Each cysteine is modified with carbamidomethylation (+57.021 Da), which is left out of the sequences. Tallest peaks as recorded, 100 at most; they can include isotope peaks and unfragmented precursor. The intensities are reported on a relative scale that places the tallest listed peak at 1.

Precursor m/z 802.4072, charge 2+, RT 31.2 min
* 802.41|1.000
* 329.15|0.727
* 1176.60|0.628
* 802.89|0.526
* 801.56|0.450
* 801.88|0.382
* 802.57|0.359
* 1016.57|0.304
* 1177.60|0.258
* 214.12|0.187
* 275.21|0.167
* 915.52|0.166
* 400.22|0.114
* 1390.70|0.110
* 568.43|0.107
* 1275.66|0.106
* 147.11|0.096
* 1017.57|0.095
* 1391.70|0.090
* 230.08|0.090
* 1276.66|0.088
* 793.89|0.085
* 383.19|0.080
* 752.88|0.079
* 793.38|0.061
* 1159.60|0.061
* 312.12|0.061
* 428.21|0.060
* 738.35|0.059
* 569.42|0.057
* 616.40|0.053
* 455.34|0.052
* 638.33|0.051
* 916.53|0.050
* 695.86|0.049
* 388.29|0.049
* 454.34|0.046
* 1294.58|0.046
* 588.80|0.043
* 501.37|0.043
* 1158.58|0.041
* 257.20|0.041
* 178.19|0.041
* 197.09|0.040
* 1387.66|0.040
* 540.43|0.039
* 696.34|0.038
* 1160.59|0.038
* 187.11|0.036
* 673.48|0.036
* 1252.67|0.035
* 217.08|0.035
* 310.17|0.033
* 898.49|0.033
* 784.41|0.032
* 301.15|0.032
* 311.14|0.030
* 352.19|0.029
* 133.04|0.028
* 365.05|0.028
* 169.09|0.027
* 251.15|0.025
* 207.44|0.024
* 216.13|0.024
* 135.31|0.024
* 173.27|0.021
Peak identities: precursor²⁺ = 802.41; b3 = 329.15; y10 = 1176.60; y9 = 1016.57; y10 M+1 = 1177.60; b2 = 214.12; y2 = 275.21; y8 = 915.52; a4 = 400.22; y12 = 1390.70; y11 = 1275.66; y1 = 147.11; y9 M+1 = 1017.57; y12 M+1 = 1391.70; internal ND = 230.08; y11 M+1 = 1276.66; precursor-NH3²⁺ = 793.89; y13²⁺ = 752.88; y10-NH3 = 1159.60; b3-NH3 = 312.12; b4 = 428.21; y5 = 616.40; y11²⁺ = 638.33; y8 M+1 = 916.53; y12²⁺ = 695.86; y3 = 388.29; y10²⁺ = 588.80; y4 = 501.37; y10-H2O = 1158.58; y2-H2O = 257.20; b2-NH3 = 197.09; y8-NH3 = 898.49; a3 = 301.15; b3-H2O = 311.14; C(cam) immonium = 133.04
Proposed peptide: VNDVCTNGQDLIKK
Posterior probability: 0.99
Close rivals: none
Mods: only the fixed ones
Error: -2.3 ppm
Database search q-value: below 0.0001
Species: Homo sapiens
Precursor neutral mass: 1602.800 Da

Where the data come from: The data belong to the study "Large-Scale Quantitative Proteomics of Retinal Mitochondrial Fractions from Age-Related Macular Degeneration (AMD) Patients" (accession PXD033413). Sampled organism(s): Homo sapiens. The sample: material: retinal pigment epithelium, organelle-enriched fraction; clinical group: no AMD (Minnesota Grading System stage 1). The proteins underwent trypsin digestion. Instrument: Orbitrap Fusion Lumos.